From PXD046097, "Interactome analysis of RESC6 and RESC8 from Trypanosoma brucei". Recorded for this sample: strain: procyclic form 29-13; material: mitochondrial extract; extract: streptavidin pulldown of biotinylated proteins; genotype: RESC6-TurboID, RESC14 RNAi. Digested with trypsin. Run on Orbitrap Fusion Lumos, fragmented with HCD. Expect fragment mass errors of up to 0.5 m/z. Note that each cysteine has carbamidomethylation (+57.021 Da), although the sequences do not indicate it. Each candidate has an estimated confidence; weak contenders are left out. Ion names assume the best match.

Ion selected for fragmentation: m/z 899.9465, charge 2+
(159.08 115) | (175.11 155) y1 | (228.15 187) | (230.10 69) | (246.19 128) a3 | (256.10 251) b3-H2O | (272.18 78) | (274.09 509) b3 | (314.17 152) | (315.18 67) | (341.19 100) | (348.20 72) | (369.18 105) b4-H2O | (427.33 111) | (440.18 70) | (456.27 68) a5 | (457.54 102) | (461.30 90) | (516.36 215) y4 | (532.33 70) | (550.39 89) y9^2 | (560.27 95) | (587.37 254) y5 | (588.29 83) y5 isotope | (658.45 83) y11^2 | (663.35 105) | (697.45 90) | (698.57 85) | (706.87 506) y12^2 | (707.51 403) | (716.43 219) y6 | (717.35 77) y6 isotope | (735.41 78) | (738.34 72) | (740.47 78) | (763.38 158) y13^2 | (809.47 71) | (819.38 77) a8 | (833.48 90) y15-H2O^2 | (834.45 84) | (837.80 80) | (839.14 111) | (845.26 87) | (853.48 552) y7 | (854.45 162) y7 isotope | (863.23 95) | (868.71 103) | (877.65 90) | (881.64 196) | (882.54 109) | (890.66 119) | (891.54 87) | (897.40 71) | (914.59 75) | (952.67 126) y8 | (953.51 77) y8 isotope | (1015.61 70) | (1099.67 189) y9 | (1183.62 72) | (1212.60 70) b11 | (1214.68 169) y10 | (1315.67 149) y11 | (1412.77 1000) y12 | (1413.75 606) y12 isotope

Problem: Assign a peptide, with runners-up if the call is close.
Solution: DGTLPTDFVHEAPLMR
Estimated probability: 0.99
Alternative assignments: -

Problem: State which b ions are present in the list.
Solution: b3 and b11.